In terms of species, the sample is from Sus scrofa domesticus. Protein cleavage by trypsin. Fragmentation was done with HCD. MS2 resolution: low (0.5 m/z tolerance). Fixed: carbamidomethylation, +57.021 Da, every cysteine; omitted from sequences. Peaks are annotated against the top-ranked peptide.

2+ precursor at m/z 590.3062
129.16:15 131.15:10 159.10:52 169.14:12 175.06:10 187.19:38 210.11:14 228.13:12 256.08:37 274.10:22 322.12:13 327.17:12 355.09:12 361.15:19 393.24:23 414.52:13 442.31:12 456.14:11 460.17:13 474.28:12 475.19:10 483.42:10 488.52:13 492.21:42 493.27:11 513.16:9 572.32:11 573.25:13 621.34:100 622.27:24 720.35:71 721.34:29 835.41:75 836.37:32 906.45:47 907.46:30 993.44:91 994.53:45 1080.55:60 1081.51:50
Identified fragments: 159.10: a2, 169.14: b2-18, 187.19: b2, 256.08: b3-18, 274.10: b3, 322.12: y2, 327.17: b4-18, 361.15: y6^2, 393.24: y3, 460.17: b5, 474.28: y4-18, 492.21: y4, 493.27: y4 13C, 621.34: y5, 622.27: y5 13C, 720.35: y6, 721.34: y6 13C, 835.41: y7, 836.37: y7 13C, 906.45: y8, 907.46: y8 13C, 993.44: y9, 994.53: y9 13C, 1080.55: y10, 1081.51: y10 13C
Putative peptide: VSSADVEVARF
How sure: high
Formula: C51H82N14O18; Error: +4.0 ppm; Matched intensity: 85%; Bonds covered: 9 of 10; Specificity: one end was not made by the enzyme; Order not shown by the fragments: R10-F11